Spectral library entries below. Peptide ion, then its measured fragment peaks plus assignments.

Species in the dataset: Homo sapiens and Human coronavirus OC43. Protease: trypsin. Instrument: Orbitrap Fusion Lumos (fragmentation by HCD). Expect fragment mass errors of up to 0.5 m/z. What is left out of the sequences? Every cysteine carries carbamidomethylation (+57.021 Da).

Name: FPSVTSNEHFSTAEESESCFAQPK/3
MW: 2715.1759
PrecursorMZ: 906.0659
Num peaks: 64
173.1 77
201.1 73
202.1 42
217.1 69 a2
244.1 178 y2
245.2 103
284.2 41
314.2 49 b3-H2O
315.1 45
327.2 96
330.1 61
332.1 42 b3
355.1 40 y3-NH3
373.2 46
391.2 285
403.3 42
413.3 43 b4-H2O
443.3 54 y4
486.4 42
500.4 62 b9^2+
501.0 44
548.1 55
590.3 52 y5
617.3 52 b11^2+
629.1 69
645.2 60
658.3 44
662.1 78
663.1 50
716.1 46
748.4 85
755.1 42
759.9 41
833.2 85
837.3 77 y7
857.4 50
861.4 358
862.4 109
865.4 46
874.7 999
885.9 59
887.2 92
888.0 46
897.5 136
951.5 204
999.4 46 b9
1053.6 74 y9
1059.4 40
1064.4 43
1093.8 66
1143.7 62 y20^2+
1144.4 56
1149.4 68
1150.4 88
1151.5 88
1182.5 78 y10
1183.4 43 y10 13C
1237.2 110 b22^2+
1263.5 68
1342.8 46
1393.7 114
1421.8 232
1422.9 128
1571.4 65
Est. probability: 99%

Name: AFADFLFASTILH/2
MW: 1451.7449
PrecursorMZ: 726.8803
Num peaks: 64
156.0 404 y1
157.0 77
159.1 145
191.1 999 a2
192.1 257
219.2 783 b2
220.1 185
261.2 122
269.1 506 y2
270.2 171
287.2 78
288.2 123
290.1 175 b3
332.2 98
334.2 399
335.2 157
341.2 89
377.2 93 a4
382.2 147 y3
405.2 344 b4
406.2 155
447.2 131
448.2 79
473.3 108
474.3 84
481.1 78
483.2 150 y4
484.3 118
486.3 79
493.2 83
502.2 121
503.2 85
507.2 126
508.2 84
518.2 102
520.2 81
524.2 138 a5
525.2 90
552.2 155 b5
553.2 126
570.3 245 y5
571.3 177
590.3 119
594.2 127
595.2 113
597.2 85
598.2 77
615.3 98
633.3 86
634.4 80
641.3 374 y6
642.4 316
665.2 104 b6
666.2 129
709.3 202
788.3 489 y7
789.3 688
790.4 127
901.4 178 y8
902.4 411
903.5 104
1049.7 257
1164.7 272
1235.9 373
Est. probability: 99%

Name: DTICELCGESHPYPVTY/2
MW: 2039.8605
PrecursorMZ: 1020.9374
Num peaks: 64
169.1 210
197.1 254
199.1 228 b2-H2O
217.1 334 b2
274.2 231
283.2 663 y2
284.2 271
290.1 472
298.2 265
312.2 678 b3-H2O
330.2 209 b3
399.3 324
403.2 487
476.2 398
479.3 594 y4
480.3 224 y4 13C
490.2 419 b4
527.2 301
528.3 269
555.2 390
556.5 201
589.3 235
601.2 266 b5-H2O
611.8 182
619.2 288 b5
620.6 272
640.2 212
660.3 390
668.2 275
715.4 175
739.3 382 y6
740.5 310
765.4 254
797.4 376
831.3 237
868.4 267
912.2 182
921.0 947
963.2 295
964.4 219
973.4 177
996.5 183
1030.8 199
1058.5 179
1087.7 220
1111.5 292
1149.4 251
1150.7 728
1221.6 291
1222.5 363
1223.5 253
1234.4 188
1309.6 351 y11
1310.8 999
1422.6 207 y12
1423.7 542
1529.8 275
1534.7 227 a13
1535.7 296
1552.8 433
1563.6 446
1712.7 595
1759.8 269
1840.8 175
Est. probability: 99%